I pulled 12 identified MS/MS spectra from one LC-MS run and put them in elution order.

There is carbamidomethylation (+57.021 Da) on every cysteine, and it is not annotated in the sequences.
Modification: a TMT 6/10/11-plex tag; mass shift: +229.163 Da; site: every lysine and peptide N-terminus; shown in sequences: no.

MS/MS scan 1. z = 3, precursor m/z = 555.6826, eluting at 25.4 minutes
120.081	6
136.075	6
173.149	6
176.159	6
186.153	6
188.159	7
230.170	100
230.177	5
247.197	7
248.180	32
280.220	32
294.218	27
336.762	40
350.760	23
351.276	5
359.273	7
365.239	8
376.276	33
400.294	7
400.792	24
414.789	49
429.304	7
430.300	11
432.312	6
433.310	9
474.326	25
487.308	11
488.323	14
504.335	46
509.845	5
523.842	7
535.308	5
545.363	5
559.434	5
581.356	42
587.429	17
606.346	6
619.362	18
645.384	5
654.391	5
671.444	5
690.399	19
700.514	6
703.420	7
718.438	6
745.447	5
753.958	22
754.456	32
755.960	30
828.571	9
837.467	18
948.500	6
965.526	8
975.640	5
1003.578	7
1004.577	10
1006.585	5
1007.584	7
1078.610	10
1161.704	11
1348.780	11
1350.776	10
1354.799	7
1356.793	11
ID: KIQFADQK
Match confidence: almost certain, 99%
Mods: only the fixed ones
Elemental formula: C68[13C]12H132N15[15N]3O19
Precursor error: +1.8 ppm
Backbone bonds with an ion: 7 of 7
From protein: Adenosylhomocysteinase-like 2 (Ahcyl2, A0A8I6ABA9)
Taxon: Rattus norvegicus
Measured neutral mass: 1664.026 Da
Identified fragments:
230.170  cleaved tag
414.789  b3++
504.335  y2
581.356  b6++
376.276  y1
294.218  b1++
350.760  b2++
690.399  y4
619.362  y3
837.467  y5
587.429  b1
488.323  b4++
1161.704  b6
487.308  y2-NH3
1078.610  y7
828.571  b3
965.526  y6
523.842  b5++
120.081  F immonium
700.514  b2
948.500  y6-NH3
559.434  a1
975.640  b4
645.384  b7++

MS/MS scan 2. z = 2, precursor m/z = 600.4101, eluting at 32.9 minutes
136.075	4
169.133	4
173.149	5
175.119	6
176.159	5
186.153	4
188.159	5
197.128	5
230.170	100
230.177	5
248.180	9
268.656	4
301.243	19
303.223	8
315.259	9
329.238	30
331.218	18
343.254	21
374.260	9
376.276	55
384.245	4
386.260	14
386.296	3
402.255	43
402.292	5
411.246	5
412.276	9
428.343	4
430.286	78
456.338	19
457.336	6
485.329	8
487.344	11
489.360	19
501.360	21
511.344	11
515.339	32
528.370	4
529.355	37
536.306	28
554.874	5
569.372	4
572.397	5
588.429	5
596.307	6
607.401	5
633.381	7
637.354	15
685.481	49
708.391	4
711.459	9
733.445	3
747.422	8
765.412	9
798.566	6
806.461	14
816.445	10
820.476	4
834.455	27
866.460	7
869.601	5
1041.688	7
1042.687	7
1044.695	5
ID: TALPVIK
Match confidence: almost certain, 99%
Mods: only the fixed ones
Elemental formula: C51[13C]8H104N10[15N]2O13
Precursor error: +0.1 ppm
Backbone bonds with an ion: 6 of 6
From protein: VWFA and cache domain-containing protein 1 (Cachd1, A0A8I6A388)
Taxon: Rattus norvegicus
Measured neutral mass: 1198.806 Da
Identified fragments:
230.170  cleaved tag
376.276  y1
685.481  y4
402.255  b2
515.339  b3
489.360  y2
331.218  b1
487.344  a3
711.459  b5
374.260  a2
303.223  a1
798.566  y5
869.601  y6
588.429  y3
384.245  b2-H2O

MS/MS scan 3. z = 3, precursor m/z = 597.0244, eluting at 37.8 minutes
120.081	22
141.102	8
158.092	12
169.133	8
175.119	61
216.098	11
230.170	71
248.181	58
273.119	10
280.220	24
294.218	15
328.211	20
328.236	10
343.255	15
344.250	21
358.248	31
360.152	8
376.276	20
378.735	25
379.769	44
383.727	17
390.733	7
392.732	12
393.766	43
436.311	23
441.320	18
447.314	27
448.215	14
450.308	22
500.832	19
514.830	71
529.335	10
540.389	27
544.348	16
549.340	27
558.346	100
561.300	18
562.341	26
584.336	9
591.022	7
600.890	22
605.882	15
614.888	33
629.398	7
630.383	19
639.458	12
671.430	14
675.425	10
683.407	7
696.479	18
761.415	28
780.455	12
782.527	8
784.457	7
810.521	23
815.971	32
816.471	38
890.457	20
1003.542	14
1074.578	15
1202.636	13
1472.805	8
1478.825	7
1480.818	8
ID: KQALESILASDR
Match confidence: almost certain, 99%
Mods: only the fixed ones
Elemental formula: C72[13C]8H139N19[15N]2O24
Precursor error: +0.2 ppm
Backbone bonds with an ion: 9 of 11
Measured neutral mass: 1788.051 Da
Identified fragments:
558.346  b6++
230.170  cleaved tag
514.830  b5++
175.119  y1
393.766  b3++
614.888  b7++
358.248  b2++
761.415  y7
549.340  b6-H2O++
450.308  b4++
890.457  y8
561.300  y5
294.218  b1++
1074.578  y10
605.882  b7-H2O++
671.430  b8++
1003.542  y9
448.215  y4
1202.636  y11
158.092  y1-NH3
216.098  y4-NH3++
273.119  y2-NH3
360.152  y3-NH3
591.022  prec-H2O+++

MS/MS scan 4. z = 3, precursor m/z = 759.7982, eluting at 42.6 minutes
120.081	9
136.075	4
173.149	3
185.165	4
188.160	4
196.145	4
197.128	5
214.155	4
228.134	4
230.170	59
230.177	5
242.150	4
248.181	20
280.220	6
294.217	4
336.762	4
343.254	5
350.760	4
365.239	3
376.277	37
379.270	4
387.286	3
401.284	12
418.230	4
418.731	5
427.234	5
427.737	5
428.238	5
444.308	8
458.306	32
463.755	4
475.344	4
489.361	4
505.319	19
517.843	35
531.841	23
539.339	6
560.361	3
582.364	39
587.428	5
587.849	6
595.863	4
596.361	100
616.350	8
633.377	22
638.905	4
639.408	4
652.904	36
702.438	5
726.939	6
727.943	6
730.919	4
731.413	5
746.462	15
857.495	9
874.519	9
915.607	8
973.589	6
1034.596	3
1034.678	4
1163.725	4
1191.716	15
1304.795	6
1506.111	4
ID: KITNFELVQLQEK
Match confidence: almost certain, 99%
Mods: only the fixed ones
Elemental formula: C96[13C]12H180N21[15N]3O28
Precursor error: +0.7 ppm
Backbone bonds with an ion: 12 of 12
From protein: Putative alpha7-nAChR chaperone (Ric3, A0A9K3Y6V4)
Taxon: Rattus norvegicus
Measured neutral mass: 2276.373 Da
Identified fragments:
596.361  b6++
230.170  cleaved tag
376.277  y1
652.904  b7++
458.306  b4++
531.841  b5++
633.377  y3
505.319  y2
1191.716  b6
746.462  y4
401.284  b3++
874.519  y5
857.495  y5-NH3
120.081  F immonium
915.607  b4
616.350  y3-NH3
587.849  b6-NH3++
973.589  y6
1304.795  b7
587.428  b1
702.438  b8++
242.150  int. QL
294.217  b1++
214.155  int. QL-CO
350.760  b2++
228.134  int. VQ
1163.725  a6

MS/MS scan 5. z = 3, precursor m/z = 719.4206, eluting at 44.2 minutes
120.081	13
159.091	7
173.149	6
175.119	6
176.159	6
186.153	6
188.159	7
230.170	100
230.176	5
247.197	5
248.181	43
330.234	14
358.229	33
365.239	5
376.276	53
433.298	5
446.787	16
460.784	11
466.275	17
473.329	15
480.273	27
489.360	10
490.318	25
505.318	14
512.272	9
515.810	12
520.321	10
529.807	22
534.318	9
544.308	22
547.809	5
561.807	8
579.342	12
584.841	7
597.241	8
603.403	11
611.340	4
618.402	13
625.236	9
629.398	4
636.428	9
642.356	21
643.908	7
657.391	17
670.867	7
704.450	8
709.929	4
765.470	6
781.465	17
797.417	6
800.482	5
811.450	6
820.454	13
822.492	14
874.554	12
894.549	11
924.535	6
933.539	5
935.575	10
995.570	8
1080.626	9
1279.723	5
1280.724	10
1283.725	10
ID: KM(ox)CEVVLGEFLK
Match confidence: almost certain, 99%
Mods: oxidation on M2
Elemental formula: C89[13C]12H169N18[15N]3O25S2
Precursor error: +2.1 ppm
Backbone bonds with an ion: 8 of 11
From protein: Protein VAC14 homolog (Vac14, Q80W92)
Taxon: Rattus norvegicus
Measured neutral mass: 2155.240 Da
Identified fragments:
230.170  cleaved tag
376.276  y1
822.492  y5
120.081  F immonium
489.360  y2
935.575  y6
512.272  b4++
636.428  y3
561.807  b5++
765.470  y4
611.340  b6++
Likely co-fragmented peptide: QWLYLEK, charge 2, m/z 719.43; its peaks: y2 505.318, b2 544.308, y3 618.402, b3 657.391, y4 781.465, b4 820.454, y5 894.549, b5 933.539, y6 1080.626

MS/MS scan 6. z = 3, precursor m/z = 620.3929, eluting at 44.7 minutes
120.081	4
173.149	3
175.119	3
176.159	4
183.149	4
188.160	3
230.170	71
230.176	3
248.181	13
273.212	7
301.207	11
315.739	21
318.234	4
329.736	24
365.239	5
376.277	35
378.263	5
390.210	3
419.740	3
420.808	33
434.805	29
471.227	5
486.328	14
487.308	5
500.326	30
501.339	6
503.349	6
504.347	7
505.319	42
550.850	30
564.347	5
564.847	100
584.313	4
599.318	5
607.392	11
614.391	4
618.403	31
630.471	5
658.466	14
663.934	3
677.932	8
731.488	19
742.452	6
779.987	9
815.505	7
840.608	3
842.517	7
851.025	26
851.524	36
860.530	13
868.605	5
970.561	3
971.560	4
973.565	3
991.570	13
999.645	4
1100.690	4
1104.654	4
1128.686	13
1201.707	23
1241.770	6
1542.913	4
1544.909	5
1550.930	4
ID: AKPLMELIEK
Match confidence: almost certain, 99%
Mods: only the fixed ones
Elemental formula: C77[13C]12H154N15[15N]3O21S
Precursor error: -0.1 ppm
Backbone bonds with an ion: 9 of 9
From protein: Endothelin-converting enzyme 1 (Ece1, P42893)
Taxon: Rattus norvegicus
Measured neutral mass: 1858.157 Da
Identified fragments:
564.847  b6++
230.170  cleaved tag
505.319  y2
376.277  y1
618.403  y3
500.326  b5++
434.805  b4++
329.736  b2++
1201.707  y8
731.488  y4
658.466  b2
1128.686  b6
860.530  y5
991.570  y6
301.207  b1
779.987  y9++
677.932  b8++
273.212  a1
842.517  y5-H2O
1241.770  b7
742.452  b9++
868.605  b4
630.471  a2
378.263  b3++
471.227  int. PLME
487.308  y2-H2O
999.645  b5
614.391  prec-H2O+++
1104.654  y7
1100.690  a6
584.313  int. PLMEL
973.565  y6-H2O
840.608  a4

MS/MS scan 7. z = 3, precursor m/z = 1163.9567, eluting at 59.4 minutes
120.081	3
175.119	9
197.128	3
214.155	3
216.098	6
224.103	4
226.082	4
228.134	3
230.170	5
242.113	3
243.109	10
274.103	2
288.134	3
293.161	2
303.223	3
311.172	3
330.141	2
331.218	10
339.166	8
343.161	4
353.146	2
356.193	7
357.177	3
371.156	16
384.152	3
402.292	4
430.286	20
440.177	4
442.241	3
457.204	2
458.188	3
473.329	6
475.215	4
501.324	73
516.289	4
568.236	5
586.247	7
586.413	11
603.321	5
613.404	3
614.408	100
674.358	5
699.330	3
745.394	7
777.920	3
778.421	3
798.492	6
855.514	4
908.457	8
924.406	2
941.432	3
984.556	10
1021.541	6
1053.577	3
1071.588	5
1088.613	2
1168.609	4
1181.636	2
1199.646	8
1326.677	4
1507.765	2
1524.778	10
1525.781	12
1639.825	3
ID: TVAIPSGESQINQIALNPTGTFLYAASGNAVR
Match confidence: almost certain, 99%
Mods: only the fixed ones
Elemental formula: C151[13C]4H250N41[15N]O49
Precursor error: +0.5 ppm
Backbone bonds with an ion: 19 of 31
From protein: Kinesin-like protein KIF21A (Kif21a, D3ZCG2)
Taxon: Rattus norvegicus
Measured neutral mass: 3488.848 Da
Identified fragments:
614.408  b4
501.324  b3
430.286  b2
371.156  int. PSGE
1525.781  y15 M+1
586.413  a4
243.109  int. NQ
1524.778  y15
331.218  b1
984.556  b8
175.119  y1
908.457  y9
1199.646  b10
745.394  y8
356.193  int. QIN
586.247  int. PSGESQ
798.492  b6
216.098  int. SQ
1021.541  y10
473.329  a3
674.358  y7
603.321  y6
230.170  cleaved tag
1071.588  b9
855.514  b7
224.103  int. PSG-H2O
1326.677  y13
402.292  a2
516.289  y5
1168.609  y11
242.113  int. PSG
228.134  int. IN
357.177  int. PTGT
442.241  y4-NH3
1053.577  b9-H2O
303.223  a1
120.081  F immonium
458.188  int. PSGES
1181.636  b10-H2O
293.161  y6-H2O++
274.103  int. SGE
1507.765  y15-NH3
330.141  int. ASGN

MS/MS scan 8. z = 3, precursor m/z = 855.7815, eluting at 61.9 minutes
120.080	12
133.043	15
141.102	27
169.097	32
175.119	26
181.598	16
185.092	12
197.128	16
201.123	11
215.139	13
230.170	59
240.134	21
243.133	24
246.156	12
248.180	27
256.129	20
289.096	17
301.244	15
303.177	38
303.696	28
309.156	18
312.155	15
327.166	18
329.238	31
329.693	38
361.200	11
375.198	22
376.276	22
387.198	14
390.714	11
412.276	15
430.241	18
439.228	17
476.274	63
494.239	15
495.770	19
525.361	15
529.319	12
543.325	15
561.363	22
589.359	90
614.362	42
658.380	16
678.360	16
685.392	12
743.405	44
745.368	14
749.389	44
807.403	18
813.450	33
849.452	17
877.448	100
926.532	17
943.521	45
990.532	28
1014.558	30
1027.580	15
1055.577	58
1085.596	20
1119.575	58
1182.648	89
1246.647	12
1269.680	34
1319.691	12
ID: VM(ox)ICQLEISPAASLEALTM(ox)AR
Match confidence: almost certain, 99%
Mods: oxidation on M2 and oxidation on M19
Elemental formula: C106[13C]4H190N27[15N]O35S3
Precursor error: +0.5 ppm
Backbone bonds with an ion: 13 of 20
From protein: Ribokinase (Rbks, A6HA35)
Taxon: Rattus norvegicus
Measured neutral mass: 2564.323 Da
Identified fragments:
877.448  b5
589.359  b3
1182.648  y12-CH4SO
476.274  b2
230.170  cleaved tag
1055.577  b7-CH4SO
1119.575  b7
943.521  y9-CH4SO
743.405  y7-CH4SO
749.389  b4
614.362  y6-CH4SO
1269.680  y13-CH4SO
813.450  b5-CH4SO
329.238  b1
1014.558  y10-CH4SO
990.532  b6
175.119  y1
561.363  a3
240.134  int. PAA
1085.596  y11-CH4SO
256.129  int. SPA
807.403  y7
430.241  y4-CH4SO
327.166  int. SPAA
926.532  b6-CH4SO
849.452  a5
678.360  y6
133.043  C(cam) immonium
494.239  y4
525.361  b3-CH4SO
412.276  b2-CH4SO
543.325  y5-CH4SO
301.244  a1
246.156  y2
1319.691  b9
685.392  b4-CH4SO
1246.647  y12

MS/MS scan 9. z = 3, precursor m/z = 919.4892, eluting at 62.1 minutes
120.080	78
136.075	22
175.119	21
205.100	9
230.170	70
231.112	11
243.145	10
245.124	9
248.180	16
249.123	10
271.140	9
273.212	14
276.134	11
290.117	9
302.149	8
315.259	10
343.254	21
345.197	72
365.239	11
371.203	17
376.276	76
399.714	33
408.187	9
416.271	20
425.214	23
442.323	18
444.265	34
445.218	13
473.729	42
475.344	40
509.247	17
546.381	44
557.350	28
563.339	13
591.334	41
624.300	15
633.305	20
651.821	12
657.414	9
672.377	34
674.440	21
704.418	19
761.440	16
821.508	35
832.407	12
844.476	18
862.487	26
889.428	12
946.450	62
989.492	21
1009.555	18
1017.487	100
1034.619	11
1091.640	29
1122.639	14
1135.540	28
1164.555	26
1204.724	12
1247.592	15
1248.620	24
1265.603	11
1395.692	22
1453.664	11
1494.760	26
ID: IVDDCGGAFTMGVIGGGVFQAVK
Match confidence: almost certain, 99%
Mods: only the fixed ones
Elemental formula: C117[13C]8H200N28[15N]2O35S2
Precursor error: +0.5 ppm
Backbone bonds with an ion: 19 of 22
From protein: Translocase of inner mitochondrial membrane 17b (Timm17b, A0A8J8XD91)
Taxon: Rattus norvegicus
Measured neutral mass: 2755.446 Da
Identified fragments:
1017.487  b8
120.080  F immonium
376.276  y1
230.170  cleaved tag
946.450  b7
546.381  y3
475.344  y2
821.508  y5
672.377  b4
1091.640  y9
557.350  b3
1164.555  b9
343.254  b1
989.492  a8
674.440  y4
442.323  b2
1247.592  b10-H2O
1204.724  y10
889.428  b6
832.407  b5
276.134  int. FQ
1453.664  b12
231.112  int. FT-H2O
1265.603  b10
1034.619  y8
315.259  a1
249.123  int. FT
290.117  int. TMG
271.140  int. GGGV
657.414  y4-NH3

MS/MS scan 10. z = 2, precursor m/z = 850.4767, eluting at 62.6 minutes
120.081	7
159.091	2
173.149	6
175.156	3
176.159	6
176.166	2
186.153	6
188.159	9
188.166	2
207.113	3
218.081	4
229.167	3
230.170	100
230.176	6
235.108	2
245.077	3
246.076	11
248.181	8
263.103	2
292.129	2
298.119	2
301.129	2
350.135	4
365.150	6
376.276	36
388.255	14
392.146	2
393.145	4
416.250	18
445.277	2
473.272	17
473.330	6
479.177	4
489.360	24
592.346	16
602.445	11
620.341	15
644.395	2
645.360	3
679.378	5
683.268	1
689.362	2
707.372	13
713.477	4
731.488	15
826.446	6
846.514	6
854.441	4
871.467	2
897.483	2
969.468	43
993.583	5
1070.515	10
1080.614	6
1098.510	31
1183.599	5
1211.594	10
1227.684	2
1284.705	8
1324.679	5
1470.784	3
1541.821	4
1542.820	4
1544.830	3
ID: WGFSFDEILK
Match confidence: almost certain, 99%
Mods: only the fixed ones
Elemental formula: C77[13C]8H124N14[15N]2O20
Precursor error: +0.1 ppm
Backbone bonds with an ion: 9 of 9
From protein: Regulator of G-protein signaling 6 (Rgs6, A0A8I6G3X7)
Taxon: Rattus norvegicus
Measured neutral mass: 1698.939 Da
Identified fragments:
230.170  cleaved tag
969.468  b6
376.276  y1
1098.510  b7
489.360  y2
416.250  b1
473.272  b2
592.346  a3
731.488  y4
620.341  b3
388.255  a1
707.372  b4
602.445  y3
1070.515  a7
1211.594  b8
1284.705  y9
120.081  F immonium
846.514  y5
1080.614  y7
826.446  a5
1183.599  a8
679.378  a4
993.583  y6
1324.679  b9
350.135  int. SFD
854.441  b5
479.177  int. SFDE
713.477  y4-H2O
245.077  int. DE
207.113  int. FS-CO
392.146  int. FDE
263.103  int. FD
689.362  b4-H2O
235.108  int. FS
1227.684  y8
292.129  int. GFS
159.091  W immonium
445.277  a2

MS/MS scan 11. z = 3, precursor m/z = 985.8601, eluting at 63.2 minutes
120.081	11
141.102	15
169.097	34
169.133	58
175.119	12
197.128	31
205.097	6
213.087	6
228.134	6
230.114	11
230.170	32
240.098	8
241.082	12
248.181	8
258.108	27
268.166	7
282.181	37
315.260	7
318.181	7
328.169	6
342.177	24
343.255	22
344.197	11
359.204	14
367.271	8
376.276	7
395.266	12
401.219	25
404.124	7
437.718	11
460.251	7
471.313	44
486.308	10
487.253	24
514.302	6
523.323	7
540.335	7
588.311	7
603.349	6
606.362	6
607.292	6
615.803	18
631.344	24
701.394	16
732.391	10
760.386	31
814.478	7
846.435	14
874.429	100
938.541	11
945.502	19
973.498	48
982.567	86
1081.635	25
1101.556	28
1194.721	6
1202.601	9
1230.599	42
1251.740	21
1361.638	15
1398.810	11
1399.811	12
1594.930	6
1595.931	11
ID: LQCENVQEMPVFGIVPAIIQTPSR
Match confidence: almost certain, 99%
Mods: only the fixed ones
Elemental formula: C128[13C]4H216N33[15N]O38S2
Precursor error: +0.8 ppm
Backbone bonds with an ion: 20 of 23
From protein: ADAM metallopeptidase domain 9 (Adam9, A0ABK0LPS1)
Taxon: Rattus norvegicus
Measured neutral mass: 2954.558 Da
Identified fragments:
874.429  b5
982.567  y9
169.133  int. PV-CO
973.498  b6
471.313  b2
1230.599  b8
282.181  int. PAI
169.097  int. PA
230.170  cleaved tag
760.386  b4
197.128  int. PV
1101.556  b7
258.108  int. QE
401.219  int. PVFG
1081.635  y10
631.344  b3
342.177  y3-NH3
343.255  b1
1251.740  y12
945.502  a6
701.394  y6
141.102  int. PA-CO
1361.638  b9
359.204  y3
846.435  a5
175.119  y1
1399.811  y13 M+1
395.266  int. PAII
1595.931  y15 M+1
230.114  int. QT
120.081  F immonium
344.197  int. PVF
1398.810  y13
732.391  a4
1202.601  a8
240.098  int. QE-H2O
588.311  y5
404.124  int. CEN
268.166  int. VPA
523.323  int. PAIIQ
814.478  y7
460.251  y4
318.181  int. FGI
315.260  a1
205.097  int. FG
603.349  a3
514.302  int. PVFGI
1594.930  y15
228.134  int. VQ
1194.721  y11
328.169  int. MPV

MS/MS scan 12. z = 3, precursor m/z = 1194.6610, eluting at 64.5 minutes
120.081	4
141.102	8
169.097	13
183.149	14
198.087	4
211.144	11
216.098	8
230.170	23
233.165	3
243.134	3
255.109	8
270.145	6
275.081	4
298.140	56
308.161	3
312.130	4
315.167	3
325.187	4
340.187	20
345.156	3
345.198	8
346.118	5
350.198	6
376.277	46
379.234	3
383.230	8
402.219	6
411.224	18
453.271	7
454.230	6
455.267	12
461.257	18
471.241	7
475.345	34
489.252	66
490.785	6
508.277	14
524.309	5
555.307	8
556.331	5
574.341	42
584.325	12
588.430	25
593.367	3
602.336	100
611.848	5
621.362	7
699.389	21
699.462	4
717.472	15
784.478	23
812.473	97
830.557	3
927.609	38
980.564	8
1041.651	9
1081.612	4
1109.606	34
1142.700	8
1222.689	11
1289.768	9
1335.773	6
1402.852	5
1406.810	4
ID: DGSIPLPAEILAGGCAGGSQVIFTNPLEIVK
Match confidence: almost certain, 99%
Mods: only the fixed ones
Elemental formula: C155[13C]8H267N37[15N]2O48S
Precursor error: +0.9 ppm
Backbone bonds with an ion: 21 of 30
From protein: Electrogenic aspartate/glutamate antiporter SLC25A12, mitochondrial (Slc25a12, F1LX07)
Taxon: Rattus norvegicus
Measured neutral mass: 3580.961 Da
Identified fragments:
602.336  b4
812.473  b6
489.252  b3
298.140  int. PAE
376.277  y1
574.341  a4
927.609  y6
1109.606  b9
475.345  y2
588.430  y3
230.170  cleaved tag
784.478  a6
699.389  b5
340.187  int. PLE
411.224  int. LPAE
461.257  a3
717.472  y4
183.149  int. IP-CO
508.277  int. PLPAE
169.097  int. PA
584.325  b4-H2O
1222.689  b10
211.144  int. IP
1041.651  y7
1289.768  y9
216.098  int. SQ
980.564  b8
1142.700  y8
141.102  int. PA-CO
345.198  b1
453.271  int. PLEI
621.362  int. PLPAEI
471.241  b3-H2O
402.219  b2
1335.773  b11
454.230  int. NPLE
1402.852  y10
346.118  int. AGGC
524.309  int. PAEIL
198.087  int. SQ-H2O
120.081  F immonium
275.081  int. GGC
1081.612  a9
1406.810  b12
699.462  y4-H2O
325.187  int. NPL
315.167  int. SQV
243.134  int. EI
379.234  int. PLPA
830.557  y5

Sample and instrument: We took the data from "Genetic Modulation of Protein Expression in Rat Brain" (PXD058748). The origin of the sample is Rattus norvegicus. Sample conditions: material: whole brain. The digestion used trypsin. The mass spectrometer used was Orbitrap Fusion, with HCD as the fragmentation method.